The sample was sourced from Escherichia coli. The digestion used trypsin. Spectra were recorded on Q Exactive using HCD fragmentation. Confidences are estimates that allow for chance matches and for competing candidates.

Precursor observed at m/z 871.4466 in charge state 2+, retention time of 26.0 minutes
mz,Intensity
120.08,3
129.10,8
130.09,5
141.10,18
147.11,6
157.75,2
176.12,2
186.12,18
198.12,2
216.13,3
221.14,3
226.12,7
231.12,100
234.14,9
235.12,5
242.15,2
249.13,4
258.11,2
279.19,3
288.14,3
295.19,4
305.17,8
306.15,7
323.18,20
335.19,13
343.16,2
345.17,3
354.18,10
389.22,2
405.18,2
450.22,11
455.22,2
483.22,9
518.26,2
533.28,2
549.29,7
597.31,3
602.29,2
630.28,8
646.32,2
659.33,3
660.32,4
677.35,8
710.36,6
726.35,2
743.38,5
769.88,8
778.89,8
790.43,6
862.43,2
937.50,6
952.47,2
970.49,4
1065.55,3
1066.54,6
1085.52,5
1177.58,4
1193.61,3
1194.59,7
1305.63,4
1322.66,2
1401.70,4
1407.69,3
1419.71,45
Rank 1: [+57.0215]-KHPQQEFLQVDTSK
Conf.: 80%
Other candidates: K[+57.0215]HPQQEFLQVDTSK, probability 5%
Protein match: ATP-dependent Clp protease ATP-binding subunit ClpX (clpX, P0A6H3); Measured neutral mass: 1740.879 Da
Annotated peaks, taking the likeliest candidate:
- 1419.71: y12
- 323.18: b2
- 186.12: b1
- 335.19: y3
- 450.22: y4
- 354.18: int(PQQ)
- 234.14: y2
- 483.22: int(PQQE)
- 778.89: y13^2+
- 129.10: y1-H2O
- 305.17: b2-H2O
- 769.88: y13-H2O^2+
- 677.35: y6
- 630.28: int(PQQEF)
- 226.12: int(PQ)
- 306.15: b2-NH3
- 1194.59: y10
- 549.29: y5
- 710.36: y12^2+
- 147.11: y1
- 1066.54: y9
- 937.50: y8
- 790.43: y7
- 235.12: int(HP)
- 130.09: y1-NH3
- 660.32: y6-NH3
- 295.19: a2
- 1305.63: y11-NH3
- 1401.70: y12-H2O
- 1177.58: y10-NH3
- 1407.69: b11
- 216.13: y2-H2O
- 1065.55: b8
- 597.31: b9^2+
- 120.08: Imm-F
- 1193.61: b9
- 862.43: p-H2O^2+
- 389.22: int(FLQ)
- 198.12: int(PQ-CO)
- 1322.66: y11
- 242.15: int(LQ)
- 533.28: b8^2+
- 343.16: int(QVD)
- 952.47: b7
- 405.18: int(QEF)
- 258.11: int(QE)